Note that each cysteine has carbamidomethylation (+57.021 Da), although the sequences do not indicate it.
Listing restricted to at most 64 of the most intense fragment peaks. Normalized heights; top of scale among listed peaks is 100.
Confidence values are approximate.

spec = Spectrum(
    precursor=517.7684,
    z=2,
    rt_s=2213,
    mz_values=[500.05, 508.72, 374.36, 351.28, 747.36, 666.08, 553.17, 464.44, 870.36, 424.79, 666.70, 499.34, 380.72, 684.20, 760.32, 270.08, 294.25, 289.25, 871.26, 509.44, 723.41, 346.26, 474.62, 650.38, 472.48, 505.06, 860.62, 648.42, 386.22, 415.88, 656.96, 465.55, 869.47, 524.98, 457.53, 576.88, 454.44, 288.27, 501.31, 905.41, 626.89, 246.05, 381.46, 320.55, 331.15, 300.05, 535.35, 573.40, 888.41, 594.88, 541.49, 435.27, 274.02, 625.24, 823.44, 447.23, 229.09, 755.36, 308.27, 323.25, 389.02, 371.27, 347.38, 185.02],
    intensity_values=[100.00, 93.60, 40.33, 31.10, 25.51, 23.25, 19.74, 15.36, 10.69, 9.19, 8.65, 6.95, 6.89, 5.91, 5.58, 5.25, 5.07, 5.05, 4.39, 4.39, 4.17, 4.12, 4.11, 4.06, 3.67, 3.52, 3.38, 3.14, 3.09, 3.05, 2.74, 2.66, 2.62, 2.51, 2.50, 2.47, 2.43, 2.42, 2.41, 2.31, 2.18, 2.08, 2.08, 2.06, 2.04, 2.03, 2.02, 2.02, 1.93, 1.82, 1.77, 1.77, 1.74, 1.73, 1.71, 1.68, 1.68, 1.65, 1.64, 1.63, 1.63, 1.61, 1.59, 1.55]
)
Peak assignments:
- 270.08: b3-18
- 288.27: b3
- 294.25: y2
- 351.28: y3
- 374.36: y6^2
- 424.79: y7^2
- 464.44: y4
- 465.55: y4+i
- 508.72: precursor-18^2
- 553.17: b5-18
- 650.38: y5
- 723.41: b7-18
- 747.36: y6
- 870.36: b8-18
- 871.26: b8-18+i
- 905.41: y8
Call: EGTPWLGFK
P(correct): 0.99
PTMs: none
Bonds covered: 7 of 8
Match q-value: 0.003
From protein: Dihydroorotate dehydrogenase B (NAD(+)), catalytic subunit (preA, A0A136WDB8)
Organism: Anaerotignum neopropionicum
Precursor neutral mass: 1033.522 Da
Order not shown by the fragments: F8-K9

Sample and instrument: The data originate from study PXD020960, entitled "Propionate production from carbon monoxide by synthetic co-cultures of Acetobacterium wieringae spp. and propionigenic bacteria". The study's record names Acetobacterium wieringae and Anaerotignum neopropionicum DSM 3847. Cell pellets lysed in SDS buffer with sonication; 60 µg protein run shortly on SDS-PAGE, lane cut into four slices, reduced, alkylated, in-gel trypsin digested, C18 cleanup; nanoLC C18 reversed phase, LTQ-Orbitrap XL positive mode, data-dependent CID MS/MS, label-free quantitation. Recorded for this sample: strain: Acetobacterium wieringae strain JM + Anaerotignum neopropionicum DSM 3847; material: cell pellet; treatment: carbon monoxide with 20 mM acetate; medium: basal medium with 1 mM formate, 0.1 g/L yeast extract, 20 mM acetate, CO/N2/CO2 (50:30:20) headspace; time: day 15; extract: SDS lysate, in-gel trypsin digest; fraction: gel slice 2. Proteolysis: trypsin. Fragmentation: CID. Low-resolution MS/MS; allow 0.5 m/z on fragment masses.